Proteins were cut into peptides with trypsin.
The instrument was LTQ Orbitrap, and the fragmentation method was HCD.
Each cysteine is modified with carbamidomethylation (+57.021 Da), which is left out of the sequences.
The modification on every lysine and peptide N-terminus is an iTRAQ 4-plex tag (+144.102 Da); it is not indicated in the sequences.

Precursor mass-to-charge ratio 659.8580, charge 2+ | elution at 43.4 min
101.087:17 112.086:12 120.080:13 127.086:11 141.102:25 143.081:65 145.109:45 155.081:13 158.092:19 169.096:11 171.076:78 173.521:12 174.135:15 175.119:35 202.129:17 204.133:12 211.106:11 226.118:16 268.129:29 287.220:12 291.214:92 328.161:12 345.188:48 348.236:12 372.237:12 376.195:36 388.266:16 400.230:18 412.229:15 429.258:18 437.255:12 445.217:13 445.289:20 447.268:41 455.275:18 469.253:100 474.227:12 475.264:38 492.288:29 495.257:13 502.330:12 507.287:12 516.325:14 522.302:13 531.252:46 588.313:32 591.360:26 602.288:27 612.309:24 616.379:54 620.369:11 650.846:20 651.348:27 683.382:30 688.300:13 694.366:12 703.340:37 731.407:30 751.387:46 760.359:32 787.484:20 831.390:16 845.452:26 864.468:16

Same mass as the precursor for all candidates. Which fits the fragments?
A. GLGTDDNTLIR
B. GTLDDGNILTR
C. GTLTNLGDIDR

Pick A, GLGTDDNTLIR.

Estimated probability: 99%
Matched peaks: Imm-R-NH3 (112.086); cleaved tag (145.109); y1-NH3 (158.092); a1 (174.135); y1 (175.119); b1 (202.129); a2 (287.220); b3 (372.237); b4-H2O (455.275); b5 (588.313); y5 (616.379); parent-NH3++ (651.348); b6 (703.340); y6 (731.407)